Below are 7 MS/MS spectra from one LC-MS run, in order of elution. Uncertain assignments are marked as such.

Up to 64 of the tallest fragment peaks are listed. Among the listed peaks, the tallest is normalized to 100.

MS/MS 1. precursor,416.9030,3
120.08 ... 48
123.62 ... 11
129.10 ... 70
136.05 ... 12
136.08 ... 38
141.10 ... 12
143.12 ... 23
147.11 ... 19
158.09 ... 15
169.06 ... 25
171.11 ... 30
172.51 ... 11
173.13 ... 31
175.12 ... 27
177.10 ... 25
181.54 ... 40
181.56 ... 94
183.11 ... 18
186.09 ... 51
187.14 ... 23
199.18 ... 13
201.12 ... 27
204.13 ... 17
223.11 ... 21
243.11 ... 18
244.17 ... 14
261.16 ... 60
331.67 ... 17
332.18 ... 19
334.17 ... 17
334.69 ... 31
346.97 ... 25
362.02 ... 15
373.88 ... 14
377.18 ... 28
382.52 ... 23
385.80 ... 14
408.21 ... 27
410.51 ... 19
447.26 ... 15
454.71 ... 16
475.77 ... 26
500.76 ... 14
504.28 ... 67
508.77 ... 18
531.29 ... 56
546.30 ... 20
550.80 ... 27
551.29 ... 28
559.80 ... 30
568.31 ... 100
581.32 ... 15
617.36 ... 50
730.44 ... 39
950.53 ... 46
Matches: {"IGQGYLIK[+57.0215]DGK": 0.50, "IGQGYLIKD[+57.0215]GK": 0.20, "something else": 0.30}
Explained peaks, taking the likeliest candidate: 129.10 [y1-H2O]; 136.08 [Imm-Y]; 143.12 [a2]; 147.11 [y1]; 171.11 [b2]; 204.13 [y2]; 243.11 [int(GQG)]; 334.17 [int(GYL)]; 447.26 [y7^2]; 475.77 [y8^2]; 504.28 [y4]; 531.29 [y9-NH3^2]; 559.80 [y10-NH3^2]; 568.31 [y10^2]; 617.36 [y5]; 730.44 [y6]; 950.53 [y8]

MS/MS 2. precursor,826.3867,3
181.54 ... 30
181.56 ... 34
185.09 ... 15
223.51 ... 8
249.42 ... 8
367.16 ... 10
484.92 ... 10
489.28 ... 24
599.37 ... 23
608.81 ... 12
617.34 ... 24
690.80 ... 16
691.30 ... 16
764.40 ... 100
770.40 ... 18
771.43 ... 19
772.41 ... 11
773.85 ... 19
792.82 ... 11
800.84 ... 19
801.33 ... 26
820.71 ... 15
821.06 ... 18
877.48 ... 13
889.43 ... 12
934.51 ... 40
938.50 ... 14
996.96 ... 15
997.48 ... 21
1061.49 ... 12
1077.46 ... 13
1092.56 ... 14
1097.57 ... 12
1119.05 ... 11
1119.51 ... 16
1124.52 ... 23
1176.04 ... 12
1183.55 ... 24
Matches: {"[+57.0215]-ATNYNRGDQSTDYGIFQINSR": 0.35, "something else": 0.65}
Explained peaks: 489.28 [y4]; 617.34 [y5]; 690.80 [b12^2]; 691.30 [b12^2 isotope]; 764.40 [y6]; 800.84 [b14^2]; 820.71 [p-NH3^3]; 877.48 [y7]; 934.51 [y8]; 1077.46 [b9]; 1097.57 [y9]; 1124.52 [y19^2]

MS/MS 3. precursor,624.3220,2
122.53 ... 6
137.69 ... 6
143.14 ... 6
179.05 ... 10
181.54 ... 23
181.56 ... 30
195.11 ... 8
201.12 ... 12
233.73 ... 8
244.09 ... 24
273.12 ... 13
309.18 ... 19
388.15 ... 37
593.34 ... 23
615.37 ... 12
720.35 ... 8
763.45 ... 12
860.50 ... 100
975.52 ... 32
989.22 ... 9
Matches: {"SGQDPGLTFGIR": 0.90}
Calculated mass: 1246.6306 Da
Precursor mass error: -0.9 ppm
Explained peaks: 244.09 [int(QD)]; 273.12 [b3]; 388.15 [b4]; 593.34 [y5]; 860.50 [y8]; 975.52 [y9]

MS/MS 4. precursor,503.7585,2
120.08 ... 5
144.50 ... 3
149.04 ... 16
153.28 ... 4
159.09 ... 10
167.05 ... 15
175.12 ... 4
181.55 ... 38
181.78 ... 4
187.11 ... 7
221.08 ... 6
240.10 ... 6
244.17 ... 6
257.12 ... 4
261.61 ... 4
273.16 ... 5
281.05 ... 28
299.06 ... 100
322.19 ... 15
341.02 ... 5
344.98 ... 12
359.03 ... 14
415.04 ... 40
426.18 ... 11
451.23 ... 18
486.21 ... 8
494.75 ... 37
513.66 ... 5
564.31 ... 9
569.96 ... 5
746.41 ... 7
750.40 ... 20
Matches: {"QQWLEFR": 0.99}
Calculated mass: 1005.5032 Da
Precursor mass error: -0.8 ppm
Explained peaks: 120.08 [Imm-F]; 159.09 [Imm-W]; 175.12 [y1]; 240.10 [b2-NH3]; 257.12 [b2]; 322.19 [y2]; 426.18 [b3-NH3]; 451.23 [y3]; 494.75 [p-H2O^2]; 564.31 [y4]; 750.40 [y5]

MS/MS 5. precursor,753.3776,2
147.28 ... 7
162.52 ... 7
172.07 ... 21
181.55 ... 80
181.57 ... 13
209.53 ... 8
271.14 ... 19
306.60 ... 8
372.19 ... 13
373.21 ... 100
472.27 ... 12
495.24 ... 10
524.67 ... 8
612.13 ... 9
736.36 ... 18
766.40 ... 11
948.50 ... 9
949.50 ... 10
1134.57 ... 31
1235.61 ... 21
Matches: {"GNVTGEFTDLVPEK": 0.90}
Calculated mass: 1504.7409 Da
Precursor mass error: -0.2 ppm
Explained peaks: 172.07 [b2]; 271.14 [b3]; 372.19 [b4]; 373.21 [y3]; 472.27 [y4]; 948.50 [y8]; 949.50 [y8 isotope]; 1134.57 [y10]; 1235.61 [y11]

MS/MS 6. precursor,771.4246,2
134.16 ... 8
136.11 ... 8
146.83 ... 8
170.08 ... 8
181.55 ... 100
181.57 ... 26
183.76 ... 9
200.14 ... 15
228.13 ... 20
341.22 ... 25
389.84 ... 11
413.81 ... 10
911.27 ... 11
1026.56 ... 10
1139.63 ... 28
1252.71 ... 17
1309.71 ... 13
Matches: {"NIILEEGKEILVGD": 0.90}
Calculated mass: 1540.8348 Da
Precursor mass error: -0.1 ppm
Explained peaks: 200.14 [a2]; 228.13 [b2]; 341.22 [b3]; 1139.63 [b10]; 1252.71 [b11]

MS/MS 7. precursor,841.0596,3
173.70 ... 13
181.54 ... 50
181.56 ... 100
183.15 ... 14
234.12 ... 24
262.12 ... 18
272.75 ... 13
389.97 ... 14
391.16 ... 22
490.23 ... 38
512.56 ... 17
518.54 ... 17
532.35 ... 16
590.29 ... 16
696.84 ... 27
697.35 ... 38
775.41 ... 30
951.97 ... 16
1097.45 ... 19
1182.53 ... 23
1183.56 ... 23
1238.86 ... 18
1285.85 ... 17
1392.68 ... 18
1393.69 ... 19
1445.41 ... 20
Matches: {"[+57.0215]-GFEVVYM[+15.9949]TEPIDEYC[+57.0215]VQQLK": 0.35, "something else": 0.65}
Explained peaks: 234.12 [a2]; 262.12 [b2]; 391.16 [b3]; 490.23 [b4]; 696.84 [y11^2]; 775.41 [y6]; 1182.53 [y9]; 1392.68 [y11]; 1393.69 [y11 isotope]

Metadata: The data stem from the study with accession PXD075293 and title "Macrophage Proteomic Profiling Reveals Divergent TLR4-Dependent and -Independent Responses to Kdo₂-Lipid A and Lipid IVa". In terms of species, the sample is from Mus musculus. Immortalized mouse bone-marrow-derived macrophages were stimulated with hexa-acylated Kdo2-lipid A or tetra-acylated lipid IVa extracellularly, by transfection, or by Pam3CSK4 priming followed by transfection (non-canonical inflammasome stimulation), and profiled by label-free proteomics. These runs are a pilot comparing acyloxyacyl hydrolase (AOAH) knockout and wild-type macrophages under double stimulation with Kdo2-lipid A. Conditions of this sample: strain: immortalized bone-marrow-derived macrophages (iBMDM); material: cells; genotype: AOAH knockout; treatment: Pam3CSK4 priming then transfected Kdo2-lipid A (double stimulation); time: 6 h priming then 24 h transfection. Proteolysis was carried out with trypsin. Spectra from LTQ Orbitrap Elite, fragmentation method HCD.